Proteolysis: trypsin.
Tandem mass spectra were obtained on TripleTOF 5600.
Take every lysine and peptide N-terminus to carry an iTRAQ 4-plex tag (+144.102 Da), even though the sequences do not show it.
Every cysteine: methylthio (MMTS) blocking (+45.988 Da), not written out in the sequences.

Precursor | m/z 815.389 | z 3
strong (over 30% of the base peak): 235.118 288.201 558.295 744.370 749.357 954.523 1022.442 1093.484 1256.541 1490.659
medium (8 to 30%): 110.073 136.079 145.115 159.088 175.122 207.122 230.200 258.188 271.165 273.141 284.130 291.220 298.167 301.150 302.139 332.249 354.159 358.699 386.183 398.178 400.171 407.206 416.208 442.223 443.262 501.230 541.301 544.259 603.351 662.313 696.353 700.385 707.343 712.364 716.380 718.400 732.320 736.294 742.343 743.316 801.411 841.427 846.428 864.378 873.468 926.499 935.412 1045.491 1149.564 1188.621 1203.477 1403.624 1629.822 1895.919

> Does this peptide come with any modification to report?
No, nothing to report.

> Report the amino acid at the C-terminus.
Arginine [R].

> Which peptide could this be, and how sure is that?
IGQDWPLPHYASADSAGMDLR
Reliability: secure, 99%

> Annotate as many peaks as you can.
288.20	y2
662.31	y6
749.36	y7
864.38	y8
935.41	y9
1022.44	y10
1093.48	y11
1256.54	y12
1490.66	y14
258.19	b1
443.26	b3
558.30	b4
744.37	b5
841.43	b6
954.52	b7
1188.62	b9
732.32	y7-17
230.20	a1
716.38	a5
207.12	int. PH-28
235.12	int. PH
398.18	int. PHY
110.07	imm H
159.09	imm W

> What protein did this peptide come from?
dUTP diphosphatase (DN052_06435, A0A2W1K6J0), residues 13 to 33.

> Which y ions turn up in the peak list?
y2, y6, y7, y8, y9, y10, y11, y12 and y14.

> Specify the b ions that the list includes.
b1, b3, b4, b5, b6, b7 and b9.